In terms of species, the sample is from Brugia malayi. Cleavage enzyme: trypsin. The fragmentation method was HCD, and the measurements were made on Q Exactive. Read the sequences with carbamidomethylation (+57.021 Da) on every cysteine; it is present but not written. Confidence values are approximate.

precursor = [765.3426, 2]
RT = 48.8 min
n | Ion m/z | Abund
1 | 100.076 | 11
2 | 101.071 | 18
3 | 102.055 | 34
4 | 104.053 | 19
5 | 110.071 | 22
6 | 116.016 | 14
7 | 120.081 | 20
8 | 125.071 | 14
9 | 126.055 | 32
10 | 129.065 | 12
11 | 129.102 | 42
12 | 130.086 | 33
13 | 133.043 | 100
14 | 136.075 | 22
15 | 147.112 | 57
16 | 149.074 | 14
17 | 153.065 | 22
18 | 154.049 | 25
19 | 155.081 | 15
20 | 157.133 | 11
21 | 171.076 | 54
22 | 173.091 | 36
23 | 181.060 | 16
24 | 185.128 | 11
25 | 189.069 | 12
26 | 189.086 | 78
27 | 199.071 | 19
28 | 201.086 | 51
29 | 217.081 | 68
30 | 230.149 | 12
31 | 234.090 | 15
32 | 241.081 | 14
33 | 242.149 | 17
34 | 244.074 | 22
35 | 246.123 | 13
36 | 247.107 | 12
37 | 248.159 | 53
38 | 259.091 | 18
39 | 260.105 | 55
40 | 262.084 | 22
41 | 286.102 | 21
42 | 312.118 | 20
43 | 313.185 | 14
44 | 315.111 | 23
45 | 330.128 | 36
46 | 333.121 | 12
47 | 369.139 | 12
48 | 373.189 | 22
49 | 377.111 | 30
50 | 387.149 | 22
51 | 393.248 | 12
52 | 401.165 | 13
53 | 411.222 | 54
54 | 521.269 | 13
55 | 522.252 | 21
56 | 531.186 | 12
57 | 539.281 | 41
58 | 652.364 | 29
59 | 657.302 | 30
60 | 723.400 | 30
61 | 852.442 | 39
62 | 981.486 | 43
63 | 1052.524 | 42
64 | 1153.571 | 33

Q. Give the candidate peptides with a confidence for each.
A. SECTAEEAIQYTK - near certain

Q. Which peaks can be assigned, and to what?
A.
133.043  immonium C(cam)
189.086  a2
217.081  b2
147.112  y1
411.222  y3
248.159  y2
201.086  AE internal
981.486  y8
1052.524  y9
129.102  y1-18
539.281  y4
852.442  y7
330.128  AEE internal
173.091  TA internal
102.055  immonium E
130.086  y1-17
1153.571  y10
723.400  y6
657.302  y11^2
377.111  b3
652.364  y5
315.111  CTA-18 internal
262.084  CT internal
136.075  immonium Y
244.074  CT-18 internal
522.252  y4-17
312.118  AEE-18 internal
199.071  b2-18
101.071  immonium Q
259.091  EE internal
242.149  IQ internal
155.081  TA-18 internal
234.090  CT-28 internal
313.185  AIQ internal
241.081  EE-18 internal
401.165  AEEA internal
521.269  y4-18
333.121  CTA internal
531.186  b5-18
230.149  y2-18
185.128  AI internal
157.133  AI-28 internal

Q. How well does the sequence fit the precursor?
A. Calc. m/z 765.3430, error -0.6 ppm.

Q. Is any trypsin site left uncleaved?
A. There are none.

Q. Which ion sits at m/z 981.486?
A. mz=981.486; ion=y8; description=the last 8 residues (EEAIQYTK), charge 1+